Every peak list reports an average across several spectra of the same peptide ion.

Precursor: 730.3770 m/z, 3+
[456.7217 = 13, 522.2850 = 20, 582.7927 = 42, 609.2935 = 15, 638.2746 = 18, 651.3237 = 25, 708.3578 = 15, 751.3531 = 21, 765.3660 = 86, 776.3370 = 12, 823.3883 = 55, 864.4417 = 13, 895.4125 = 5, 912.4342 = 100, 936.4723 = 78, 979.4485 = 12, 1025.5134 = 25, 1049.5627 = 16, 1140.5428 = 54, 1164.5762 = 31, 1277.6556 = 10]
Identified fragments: 522.2850 y4, 651.3237 y5, 765.3660 y6, 912.4342 y7, 456.7217 y7 2+, 1025.5134 y8, 1140.5428 y9, 609.2935 b5, 708.3578 b6, 823.3883 b7, 936.4723 b8, 1049.5627 b9, 1164.5762 b10, 582.7927 b10 2+, 1277.6556 b11, 895.4125 y7-NH3, 638.2746 internal PYYVD, 751.3531 internal PYYVDI
Top candidate: GKPYYVDIIDLFNEVEFK, probability 99%
Modifications: none
Theoretical neutral mass: 2188.1092 Da
Explained intensity: 94%
Cleavages seen: 10 of 17
Order not shown by the fragments: G1-Y5, V15-K18

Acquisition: The sample was sourced from Zea mays. The experiment used CID for fragmentation.